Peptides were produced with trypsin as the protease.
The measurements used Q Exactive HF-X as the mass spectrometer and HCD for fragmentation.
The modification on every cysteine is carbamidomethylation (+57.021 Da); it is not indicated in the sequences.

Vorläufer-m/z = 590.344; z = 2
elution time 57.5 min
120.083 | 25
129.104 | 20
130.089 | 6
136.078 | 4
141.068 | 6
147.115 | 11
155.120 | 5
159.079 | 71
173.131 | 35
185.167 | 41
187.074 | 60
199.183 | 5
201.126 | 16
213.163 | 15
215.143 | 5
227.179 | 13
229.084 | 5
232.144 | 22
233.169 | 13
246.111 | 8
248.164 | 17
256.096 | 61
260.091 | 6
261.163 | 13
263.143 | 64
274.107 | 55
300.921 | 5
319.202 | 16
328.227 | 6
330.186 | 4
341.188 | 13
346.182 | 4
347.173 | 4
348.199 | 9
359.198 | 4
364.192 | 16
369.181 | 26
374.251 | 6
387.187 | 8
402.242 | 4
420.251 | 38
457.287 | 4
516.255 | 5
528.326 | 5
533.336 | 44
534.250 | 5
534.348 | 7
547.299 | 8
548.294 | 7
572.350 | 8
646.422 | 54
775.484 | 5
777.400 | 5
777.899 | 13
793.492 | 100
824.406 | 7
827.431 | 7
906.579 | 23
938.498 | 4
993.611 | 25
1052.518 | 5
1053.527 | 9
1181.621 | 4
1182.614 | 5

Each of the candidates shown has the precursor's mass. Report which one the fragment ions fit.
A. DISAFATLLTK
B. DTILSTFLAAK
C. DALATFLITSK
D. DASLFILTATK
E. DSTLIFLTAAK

Best fit: D
Matched b and y ions per candidate: 6 for A, 1 for B, 3 for C, 11 for D and 1 for E.

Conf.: confident, 99%
Explained peaks: 120.083 immonium F, 129.104 y1-18, 130.089 y1-17, 147.115 y1, 159.079 a2, 173.131 int(SL-28), 187.074 b2, 199.183 int(IL-28), 201.126 int(SL), 215.143 int(LT), 227.179 int(IL), 233.169 int(LF-28), 246.111 a3, 248.164 y2, 256.096 b3-18, 261.163 int(LF), 274.107 b3, 319.202 y3, 328.227 int(ILT), 330.186 int(SLF-18), 348.199 int(SLF), 369.181 b4-18, 374.251 int(LFI), 402.242 y4-18, 420.251 y4, 516.255 b5-18, 533.336 y5, 646.422 y6, 775.484 y7-18, 793.492 y7, 906.579 y8, 993.611 y9